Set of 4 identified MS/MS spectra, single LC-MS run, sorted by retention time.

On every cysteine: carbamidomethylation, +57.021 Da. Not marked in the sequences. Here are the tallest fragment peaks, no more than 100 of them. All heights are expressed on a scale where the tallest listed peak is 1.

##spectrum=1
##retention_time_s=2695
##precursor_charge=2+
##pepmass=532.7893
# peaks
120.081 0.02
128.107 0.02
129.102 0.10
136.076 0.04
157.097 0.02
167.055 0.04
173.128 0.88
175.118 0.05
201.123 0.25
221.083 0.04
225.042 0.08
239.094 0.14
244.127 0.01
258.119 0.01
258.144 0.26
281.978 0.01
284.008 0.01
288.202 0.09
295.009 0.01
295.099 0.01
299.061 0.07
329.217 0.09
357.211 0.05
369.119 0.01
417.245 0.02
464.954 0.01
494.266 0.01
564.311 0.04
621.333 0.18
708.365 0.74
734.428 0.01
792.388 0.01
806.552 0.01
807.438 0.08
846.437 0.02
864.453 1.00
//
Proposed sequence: SIGVSGFEIR
Confidence: confident, 99%
Mass error: -2.0 ppm
Cleavages seen: 8 of 9
Measured neutral mass: 1063.564 Da
Fragment assignments:
175.118	y1
288.202	y2
417.245	y3
564.311	y4
621.333	y5
708.365	y6
807.438	y7
864.453	y8
201.123	b2
258.144	b3
357.211	b4
846.437	y8-H2O
173.128	a2
329.217	a4
129.102	internal GV-CO
157.097	internal GV
244.127	internal GVS
120.081	immonium F

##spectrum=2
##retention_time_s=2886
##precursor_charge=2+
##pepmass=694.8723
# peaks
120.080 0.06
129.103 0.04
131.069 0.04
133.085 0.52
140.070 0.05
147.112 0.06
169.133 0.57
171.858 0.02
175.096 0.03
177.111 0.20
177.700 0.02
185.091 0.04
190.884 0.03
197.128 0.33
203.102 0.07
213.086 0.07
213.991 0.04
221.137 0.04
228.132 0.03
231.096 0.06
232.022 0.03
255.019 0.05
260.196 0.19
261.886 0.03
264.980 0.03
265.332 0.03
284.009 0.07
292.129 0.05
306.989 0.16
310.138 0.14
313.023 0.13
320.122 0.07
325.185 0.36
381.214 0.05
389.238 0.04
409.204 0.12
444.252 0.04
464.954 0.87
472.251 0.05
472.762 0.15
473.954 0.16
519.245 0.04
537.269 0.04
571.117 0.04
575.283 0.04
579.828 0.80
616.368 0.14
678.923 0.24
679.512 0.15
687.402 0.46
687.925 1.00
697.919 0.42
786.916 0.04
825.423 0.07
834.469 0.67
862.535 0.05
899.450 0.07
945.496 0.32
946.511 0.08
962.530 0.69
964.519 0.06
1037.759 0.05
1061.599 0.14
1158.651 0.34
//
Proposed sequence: ETPVQFANIELK
Confidence: confident, 99%
Mass error: -3.4 ppm
Cleavages seen: 9 of 11
Measured neutral mass: 1387.730 Da
Fragment assignments:
147.112	y1
260.196	y2
389.238	y3
616.368	y5
687.402	y6
834.469	y7
962.530	y8
1061.599	y9
1158.651	y10
579.828	y10^2
231.096	b2
129.103	y1-H2O
945.496	y8-NH3
472.762	y8-H2O^2
213.086	b2-H2O
310.138	b3-H2O
409.204	b4-H2O
537.269	b5-H2O
203.102	a2
169.133	internal PV-CO
197.128	internal PV
228.132	internal VQ
325.185	internal PVQ
472.251	internal PVQF
120.080	immonium F

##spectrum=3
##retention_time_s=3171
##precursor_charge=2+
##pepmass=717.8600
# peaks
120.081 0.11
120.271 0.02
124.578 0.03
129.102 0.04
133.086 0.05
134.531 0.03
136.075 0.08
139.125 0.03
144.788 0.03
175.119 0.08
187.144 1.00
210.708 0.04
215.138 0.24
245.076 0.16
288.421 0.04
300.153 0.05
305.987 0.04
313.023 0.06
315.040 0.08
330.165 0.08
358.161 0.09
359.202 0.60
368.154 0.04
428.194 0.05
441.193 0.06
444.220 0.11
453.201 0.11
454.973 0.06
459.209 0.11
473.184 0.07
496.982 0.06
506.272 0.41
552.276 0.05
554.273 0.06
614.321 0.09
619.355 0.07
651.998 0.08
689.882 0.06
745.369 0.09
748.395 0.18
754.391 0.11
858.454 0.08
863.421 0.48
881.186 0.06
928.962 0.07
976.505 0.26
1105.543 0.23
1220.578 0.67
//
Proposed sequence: TIDELDELFPSR
Confidence: confident, 99%
Mass error: +1.1 ppm
Cleavages seen: 9 of 11
Measured neutral mass: 1433.705 Da
Fragment assignments:
175.119	y1
359.202	y3
506.272	y4
619.355	y5
748.395	y6
863.421	y7
976.505	y8
1105.543	y9
1220.578	y10
215.138	b2
330.165	b3
459.209	b4
441.193	b4-H2O
554.273	b5-H2O
187.144	a2
245.076	internal DE
358.161	internal IDE
473.184	internal DELD
120.081	immonium F

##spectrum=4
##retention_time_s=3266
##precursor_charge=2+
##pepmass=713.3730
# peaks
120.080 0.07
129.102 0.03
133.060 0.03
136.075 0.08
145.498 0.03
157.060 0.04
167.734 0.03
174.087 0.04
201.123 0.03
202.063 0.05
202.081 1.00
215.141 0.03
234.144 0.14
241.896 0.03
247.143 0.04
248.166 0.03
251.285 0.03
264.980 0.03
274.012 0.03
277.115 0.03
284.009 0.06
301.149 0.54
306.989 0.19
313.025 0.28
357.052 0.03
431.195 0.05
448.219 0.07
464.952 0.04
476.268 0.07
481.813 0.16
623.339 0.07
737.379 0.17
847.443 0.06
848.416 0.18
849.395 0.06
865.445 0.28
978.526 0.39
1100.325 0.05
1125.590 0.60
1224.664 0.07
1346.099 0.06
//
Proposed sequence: SNVFIQNFLESK
Confidence: confident, 99%
Mass error: +1.0 ppm
Cleavages seen: 8 of 11
Measured neutral mass: 1424.731 Da
Fragment assignments:
234.144	y2
476.268	y4
623.339	y5
737.379	y6
865.445	y7
978.526	y8
1125.590	y9
1224.664	y10
202.081	b2
301.149	b3
448.219	b4
129.102	y1-H2O
848.416	y7-NH3
431.195	b4-NH3
174.087	a2
247.143	internal VF
120.080	immonium F

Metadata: The material is from Homo sapiens. Fragmentation: HCD.